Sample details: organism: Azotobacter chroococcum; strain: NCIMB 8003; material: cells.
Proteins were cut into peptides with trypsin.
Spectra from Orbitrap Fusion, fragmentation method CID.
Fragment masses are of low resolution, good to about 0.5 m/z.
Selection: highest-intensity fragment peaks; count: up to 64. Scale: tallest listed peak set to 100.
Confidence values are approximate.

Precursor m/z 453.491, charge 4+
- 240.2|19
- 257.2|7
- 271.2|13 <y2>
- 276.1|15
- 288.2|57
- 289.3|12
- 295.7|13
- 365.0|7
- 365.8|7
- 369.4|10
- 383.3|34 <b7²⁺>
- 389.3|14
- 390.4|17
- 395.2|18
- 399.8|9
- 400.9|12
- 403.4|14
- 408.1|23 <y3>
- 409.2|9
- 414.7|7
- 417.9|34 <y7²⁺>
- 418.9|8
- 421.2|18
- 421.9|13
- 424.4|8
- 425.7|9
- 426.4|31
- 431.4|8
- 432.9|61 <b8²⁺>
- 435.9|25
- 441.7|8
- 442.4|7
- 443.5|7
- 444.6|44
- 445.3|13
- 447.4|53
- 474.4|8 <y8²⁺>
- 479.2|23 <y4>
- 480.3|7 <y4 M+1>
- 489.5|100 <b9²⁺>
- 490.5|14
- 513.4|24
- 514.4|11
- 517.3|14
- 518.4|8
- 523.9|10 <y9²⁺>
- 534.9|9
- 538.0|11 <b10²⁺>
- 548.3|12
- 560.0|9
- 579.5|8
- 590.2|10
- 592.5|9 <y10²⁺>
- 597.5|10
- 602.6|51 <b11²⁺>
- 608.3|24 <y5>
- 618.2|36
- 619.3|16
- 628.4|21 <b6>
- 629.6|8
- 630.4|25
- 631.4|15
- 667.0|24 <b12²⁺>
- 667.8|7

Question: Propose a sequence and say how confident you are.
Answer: SRLTVAHVLPEEAHHD (confidence 0.99)

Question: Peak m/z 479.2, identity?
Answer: mz=479.2; ion=y4; description=the last 4 residues (AHHD), charge 1+

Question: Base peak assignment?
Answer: Identity of m/z 489.5: b9²⁺ - the first 9 residues (SRLTVAHVL), charge 2+.

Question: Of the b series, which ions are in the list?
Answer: b6, b7, b8, b9, b10, b11 and b12.